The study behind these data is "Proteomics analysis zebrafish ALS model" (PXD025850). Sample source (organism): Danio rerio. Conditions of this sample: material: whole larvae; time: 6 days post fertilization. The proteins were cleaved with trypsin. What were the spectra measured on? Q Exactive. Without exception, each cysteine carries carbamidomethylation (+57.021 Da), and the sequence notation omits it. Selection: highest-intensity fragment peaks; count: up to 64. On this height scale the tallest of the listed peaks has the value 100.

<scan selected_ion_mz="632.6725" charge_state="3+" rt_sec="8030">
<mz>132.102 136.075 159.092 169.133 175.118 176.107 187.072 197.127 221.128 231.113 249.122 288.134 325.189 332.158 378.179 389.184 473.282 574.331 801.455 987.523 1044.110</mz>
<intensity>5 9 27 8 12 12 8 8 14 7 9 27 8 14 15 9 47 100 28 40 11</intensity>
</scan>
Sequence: FTFITWIGENITGLQR
Reliability: fairly confident
Calculated monoisotopic mass: 1894.9941 Da; Intensity explained: 80%; Cleavages seen: 6 of 15; From protein: Coactosin-like protein (cotl1, Q6PFT7); Protein positions: 76-91; Species: Danio rerio
Peak assignments:
159.09: W immonium
175.12: y1
187.07: internal-GE
221.13: a2
231.11: b2-H2O
249.12: b2
288.13: internal-TW
378.18: b3-H2O
473.28: y4
574.33: y5
801.46: y7
987.52: y9